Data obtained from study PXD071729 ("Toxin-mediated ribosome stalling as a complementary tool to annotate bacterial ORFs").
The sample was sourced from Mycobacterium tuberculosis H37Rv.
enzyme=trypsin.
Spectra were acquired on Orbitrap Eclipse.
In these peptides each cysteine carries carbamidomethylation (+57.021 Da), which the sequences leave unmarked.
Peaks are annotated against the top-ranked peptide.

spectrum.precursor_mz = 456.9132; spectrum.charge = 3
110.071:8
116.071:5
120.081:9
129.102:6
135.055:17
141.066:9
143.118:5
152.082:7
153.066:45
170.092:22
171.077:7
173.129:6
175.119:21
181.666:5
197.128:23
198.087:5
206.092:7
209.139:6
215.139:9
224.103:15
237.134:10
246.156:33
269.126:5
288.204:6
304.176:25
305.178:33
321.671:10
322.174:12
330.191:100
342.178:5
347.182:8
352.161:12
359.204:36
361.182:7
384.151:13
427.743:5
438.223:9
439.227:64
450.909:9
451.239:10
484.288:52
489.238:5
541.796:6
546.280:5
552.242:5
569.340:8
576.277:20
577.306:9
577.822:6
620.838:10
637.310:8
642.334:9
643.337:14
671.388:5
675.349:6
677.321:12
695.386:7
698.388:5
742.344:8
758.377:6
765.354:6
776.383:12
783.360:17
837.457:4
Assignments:
| m/z | ion |
|---|---|
| 175.119 | y1 +R |
| 359.204 | y3 +PS |
| 569.340 | y5 +PI |
| 698.388 | y6 +E |
| 427.743 | y7(2+) +R |
| 484.288 | y8(2+) +I |
| 541.796 | y9(2+) +D |
| 620.838 | y11(2+) +SA |
| 342.178 | y3-NH3 |
| 837.457 | y7-NH3 |
| 198.087 | b2-H2O |
| 269.126 | b3-H2O |
| 384.151 | b4-H2O |
| 783.360 | b7-NH3 |
| 450.909 | parent-H2O(3+) |
| 451.239 | parent-NH3(3+) |
Ranked matches:
1) QSADIREPIPSR [firm]
PTMs: none
Calculated mass: 1367.7157 Da
Intensity explained: 24%
Cleavages seen: 8 of 11
Precursor neutral mass: 1367.718 Da
Residues whose order the peaks leave open: S2-A3, P8-I9, P10-S11
Probably co-isolated: ELDVHVTSQDAR, 3+, precursor 457.23. Ions: y2 246.156, y3 361.182, y4 489.238, y5 576.277, y6 677.321